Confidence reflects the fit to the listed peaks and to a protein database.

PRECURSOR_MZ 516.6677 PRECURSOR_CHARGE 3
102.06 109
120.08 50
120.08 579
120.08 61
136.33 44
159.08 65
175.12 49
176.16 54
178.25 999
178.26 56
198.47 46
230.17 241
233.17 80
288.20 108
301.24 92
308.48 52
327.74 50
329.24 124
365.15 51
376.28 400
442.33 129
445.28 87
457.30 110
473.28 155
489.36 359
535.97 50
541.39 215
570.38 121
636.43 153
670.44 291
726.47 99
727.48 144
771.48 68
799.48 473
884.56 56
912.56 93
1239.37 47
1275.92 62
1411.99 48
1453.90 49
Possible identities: {"[TMT6plex]-VLVEELFLK[TMT6plex]": "99%"}
Modified residues: a TMT 6/10/11-plex tag on the N-terminus and a TMT 6/10/11-plex tag on K9; Calculated mass: 1546.9740 Da; Precursor mass error: +4.7 ppm; Explained intensity: 54%; Bond coverage: 8 of 8; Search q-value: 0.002; Protein: DEAD/DEAH box helicase domain protein (Dhaf_3073, B8G035); Measured neutral mass: 1546.981 Da; Stretches of unproven order: none
Ion assignments: 102.06 [imm. E], 120.08 [imm. F], 230.17 [whole tag], 301.24 [a1], 329.24 [b1], 376.28 [y1], 442.33 [b2], 489.36 [y2], 541.39 [b3], 636.43 [y3], 670.44 [b4], 771.48 [a5], 799.48 [b5], 912.56 [b6]

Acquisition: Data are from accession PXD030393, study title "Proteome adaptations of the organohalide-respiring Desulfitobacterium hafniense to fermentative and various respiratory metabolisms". Biological source: Desulfitobacterium hafniense DCB-2. Conditions of this sample: strain: DCB-2; material: cells; extract: OFF-Gel peptide fraction; fraction: 02. The peptides come from proteins digested with trypsin. Spectra were recorded on Orbitrap Fusion Lumos using HCD fragmentation.